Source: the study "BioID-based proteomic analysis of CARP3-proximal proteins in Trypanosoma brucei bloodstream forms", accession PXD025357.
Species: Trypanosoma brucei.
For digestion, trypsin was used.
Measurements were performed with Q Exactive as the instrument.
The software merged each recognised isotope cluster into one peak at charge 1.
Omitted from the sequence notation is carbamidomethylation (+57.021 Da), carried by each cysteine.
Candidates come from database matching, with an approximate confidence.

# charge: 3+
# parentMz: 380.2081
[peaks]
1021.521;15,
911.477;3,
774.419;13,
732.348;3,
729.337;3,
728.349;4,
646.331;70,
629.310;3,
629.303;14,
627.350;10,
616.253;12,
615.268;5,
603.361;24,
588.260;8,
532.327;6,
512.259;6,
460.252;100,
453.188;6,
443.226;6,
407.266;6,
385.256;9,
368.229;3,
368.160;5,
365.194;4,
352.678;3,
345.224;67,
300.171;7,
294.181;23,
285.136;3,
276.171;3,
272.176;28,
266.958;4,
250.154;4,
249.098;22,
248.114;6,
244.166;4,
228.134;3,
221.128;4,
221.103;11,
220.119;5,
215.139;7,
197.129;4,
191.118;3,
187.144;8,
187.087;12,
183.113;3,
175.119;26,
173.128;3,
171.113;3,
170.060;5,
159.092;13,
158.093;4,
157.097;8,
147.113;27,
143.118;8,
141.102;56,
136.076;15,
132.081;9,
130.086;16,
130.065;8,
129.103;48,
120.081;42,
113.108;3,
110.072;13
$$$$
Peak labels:
147.113 → y1+ +K
294.181 → y2+ +F
407.266 → y3+ +I
627.350 → y5+ +GY
774.419 → y6+ +F
911.477 → y7+ +H
228.134 → b2+ +VQ
365.194 → b3+ +H
512.259 → b4+ +F
732.348 → b6+ +GY
129.103 → y1-H2O+
130.086 → y1-NH3+
276.171 → y2-H2O+
368.160 → internal FGY
110.072 → Imm-H
120.081 → Imm-F
136.076 → Imm-Y
Call: VQHFGYIFK, 99%
Mods: none
Theoretical neutral mass: 1137.5971 Da
Error: +4.7 ppm
Share of listed intensity explained: 27%
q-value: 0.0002
From protein: Peptidase, putative (Tb08.10K10.800, Q57YQ9)
Organism: Trypanosoma brucei
Observed mass: 1137.602 Da
Order not fixed by the main ion series: V1-Q2, G5-Y6